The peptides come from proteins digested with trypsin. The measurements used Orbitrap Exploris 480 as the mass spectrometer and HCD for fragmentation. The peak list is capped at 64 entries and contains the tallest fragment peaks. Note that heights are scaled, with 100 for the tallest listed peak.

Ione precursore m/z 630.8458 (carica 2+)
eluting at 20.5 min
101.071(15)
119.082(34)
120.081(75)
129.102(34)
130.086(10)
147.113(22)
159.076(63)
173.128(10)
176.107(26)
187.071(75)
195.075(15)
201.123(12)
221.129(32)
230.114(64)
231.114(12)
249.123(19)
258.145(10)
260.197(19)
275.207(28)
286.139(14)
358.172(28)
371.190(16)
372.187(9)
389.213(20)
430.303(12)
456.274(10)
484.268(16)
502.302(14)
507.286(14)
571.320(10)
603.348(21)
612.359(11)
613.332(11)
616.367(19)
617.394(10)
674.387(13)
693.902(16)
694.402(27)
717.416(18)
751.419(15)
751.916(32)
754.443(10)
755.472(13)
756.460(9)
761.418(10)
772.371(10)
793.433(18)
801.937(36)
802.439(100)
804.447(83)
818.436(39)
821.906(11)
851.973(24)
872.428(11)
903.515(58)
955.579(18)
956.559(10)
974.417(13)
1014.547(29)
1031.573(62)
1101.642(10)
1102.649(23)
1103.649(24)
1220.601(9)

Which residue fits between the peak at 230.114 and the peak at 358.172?
Observed difference: 128.058. Matching residue: glutamine (Q). Residue mass: 128.059.

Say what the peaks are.
147.113: y1 +K
260.197: y2 +L
430.303: y4 +GL
616.367: y6 +GE
717.416: y7 +T
804.447: y8 +S
903.515: y9 +V
1031.573: y10 +Q
230.114: b2 +TQ
358.172: b3 +Q
129.102: y1-H2O
130.086: y1-NH3
1014.547: y10-NH3
507.286: y10-H2O^2
571.320: y11-H2O^2
101.071: Imm-Q

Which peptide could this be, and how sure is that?
TQQVSTGEGLLK (0.99)
Probable second peptide in the scan: FTVEGHTDSVGSATLNQK/3 at m/z 630.98, with b2 249.123, y3 389.213, y4 502.302, y5 603.348, y6 674.387, y7 761.418, y8 818.436, b9 974.417